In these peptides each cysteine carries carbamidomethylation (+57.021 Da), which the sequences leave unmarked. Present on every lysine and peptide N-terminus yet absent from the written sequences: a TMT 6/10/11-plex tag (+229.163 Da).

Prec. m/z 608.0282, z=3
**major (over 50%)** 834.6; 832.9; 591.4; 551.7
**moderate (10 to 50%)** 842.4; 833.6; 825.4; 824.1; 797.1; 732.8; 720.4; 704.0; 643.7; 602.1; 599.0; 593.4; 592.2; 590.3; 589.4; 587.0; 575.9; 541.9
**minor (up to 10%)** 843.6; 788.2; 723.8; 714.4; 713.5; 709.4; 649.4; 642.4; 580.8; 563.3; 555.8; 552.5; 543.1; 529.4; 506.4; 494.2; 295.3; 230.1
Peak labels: y3 649.4, y4 720.4, y8^2 704.0, b5^2 494.2, b6^2 551.7, b9^2 723.8, parent-H2O^3 602.1
Likeliest peptide: GETIKDALCK (99%)
Modifications: only the fixed ones
Theoretical neutral mass: 1821.0639 Da
Precursor mass error: -0.6 ppm
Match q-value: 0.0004
Taxon: Homo sapiens
Neutral mass: 1821.063 Da

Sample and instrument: The origin of the sample is Homo sapiens. The protease used was trypsin. For these measurements the instrument was Orbitrap Fusion Lumos and fragmentation was done by CID. The fragment scans are low resolution (about ±0.5 m/z).